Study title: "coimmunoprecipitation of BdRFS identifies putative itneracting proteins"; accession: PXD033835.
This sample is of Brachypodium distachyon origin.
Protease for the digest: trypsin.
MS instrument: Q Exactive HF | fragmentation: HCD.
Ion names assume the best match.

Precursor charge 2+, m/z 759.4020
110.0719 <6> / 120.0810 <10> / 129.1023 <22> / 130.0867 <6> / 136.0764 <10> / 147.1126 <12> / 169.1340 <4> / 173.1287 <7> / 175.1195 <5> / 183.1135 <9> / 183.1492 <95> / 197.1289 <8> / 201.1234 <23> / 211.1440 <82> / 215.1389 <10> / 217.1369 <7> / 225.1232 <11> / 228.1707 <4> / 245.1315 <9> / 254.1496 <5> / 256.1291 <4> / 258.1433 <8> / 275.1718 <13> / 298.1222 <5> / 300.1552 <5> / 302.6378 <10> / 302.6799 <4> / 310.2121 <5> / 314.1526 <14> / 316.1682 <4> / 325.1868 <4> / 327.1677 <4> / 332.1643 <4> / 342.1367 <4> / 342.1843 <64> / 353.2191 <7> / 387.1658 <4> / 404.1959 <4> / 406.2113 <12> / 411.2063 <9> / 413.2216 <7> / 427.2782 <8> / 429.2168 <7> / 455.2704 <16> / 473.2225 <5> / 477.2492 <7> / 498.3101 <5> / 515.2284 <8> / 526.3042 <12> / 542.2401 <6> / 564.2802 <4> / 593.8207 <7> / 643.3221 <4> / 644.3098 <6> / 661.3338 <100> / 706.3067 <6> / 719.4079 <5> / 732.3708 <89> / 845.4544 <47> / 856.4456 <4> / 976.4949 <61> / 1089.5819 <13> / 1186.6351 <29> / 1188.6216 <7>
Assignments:
147.11,y_1
275.17,y_2
406.21,y_3
477.25,y_4
564.28,y_5
661.33,y_6
732.37,y_7
845.45,y_8
976.49,y_9
1089.58,y_10
1186.64,y_11
593.82,y_11(2+)
201.12,b_2
332.16,b_3
429.22,b_4
129.10,y_1-H2O
130.09,y_1-NH3
258.14,y_2-NH3
643.32,y_6-H2O
644.31,y_6-NH3
183.11,b_2-H2O
314.15,b_3-H2O
411.21,b_4-H2O
173.13,a_2
183.15,internal-PI-CO
211.14,internal-PI
217.14,internal-IM-CO
245.13,internal-IM
256.13,internal-APS
316.17,internal-MIA
327.17,internal-APSA
342.18,internal-MPI
413.22,internal-MIAP
455.27,internal-PIMI
473.22,internal-MPIM
515.23,internal-PSAMQ
526.30,internal-PIMIA
Proposed sequence: LSMPIMIAPSAMQK (prob. 99%)
Theoretical neutral mass: 1516.7816 Da | Mass error: +5.2 ppm | Source protein: (S)-2-hydroxy-acid oxidase (LOC100835569, A0A0Q3LDI0) | Residues the ladder does not order: L1-S2